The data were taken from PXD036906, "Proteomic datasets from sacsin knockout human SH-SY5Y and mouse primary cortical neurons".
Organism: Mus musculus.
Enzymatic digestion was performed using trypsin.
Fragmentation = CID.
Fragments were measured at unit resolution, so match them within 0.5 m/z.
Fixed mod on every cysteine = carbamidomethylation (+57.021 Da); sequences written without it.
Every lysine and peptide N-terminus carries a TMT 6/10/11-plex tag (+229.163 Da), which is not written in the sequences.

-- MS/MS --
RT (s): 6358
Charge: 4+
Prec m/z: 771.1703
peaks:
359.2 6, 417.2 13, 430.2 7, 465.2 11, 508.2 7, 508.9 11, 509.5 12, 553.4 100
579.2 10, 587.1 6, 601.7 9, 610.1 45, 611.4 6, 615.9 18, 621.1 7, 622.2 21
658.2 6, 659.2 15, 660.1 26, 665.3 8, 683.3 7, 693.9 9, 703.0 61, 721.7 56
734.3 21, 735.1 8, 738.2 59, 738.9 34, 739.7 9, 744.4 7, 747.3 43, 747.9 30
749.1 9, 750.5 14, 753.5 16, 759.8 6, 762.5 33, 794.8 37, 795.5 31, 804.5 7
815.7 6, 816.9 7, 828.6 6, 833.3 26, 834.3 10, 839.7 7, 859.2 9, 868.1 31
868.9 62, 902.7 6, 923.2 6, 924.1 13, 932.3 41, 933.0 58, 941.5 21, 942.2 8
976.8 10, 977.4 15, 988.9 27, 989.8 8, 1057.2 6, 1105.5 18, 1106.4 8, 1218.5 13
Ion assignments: [(359.2, "y1-NH3"), (465.2, "y5 2+"), (508.2, "b2"), (621.1, "b3"), (622.2, "y13 3+"), (658.2, "y3-H2O"), (659.2, "y3-NH3 or y8 2+"), (703.0, "y9 2+"), (721.7, "y16 3+"), (734.3, "b4"), (735.1, "b4 isotope"), (738.2, "y10 2+ or b11-H2O 2+"), (747.3, "b11 2+"), (750.5, "y17 3+"), (794.8, "y11 2+"), (833.3, "b5"), (834.3, "b5 isotope"), (839.7, "b13 2+"), (868.9, "y12 2+"), (932.3, "y13 2+ or b15 2+"), (988.9, "y14 2+"), (1105.5, "b8"), (1106.4, "b8 isotope"), (1218.5, "y7 or b9")]
Match: YDLLVSNAIQFLASVCERPHYK
Confidence in the match: secure
Modifications: only the fixed ones | Molecular formula: C135[13C]8H223N33[15N]2O38S | Calculated monoisotopic mass: 3080.6523 Da | Mass error: -0.1 ppm | Matched intensity: 46% | Cleavages seen: 11 of 21 | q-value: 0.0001 | Taxon: Mus musculus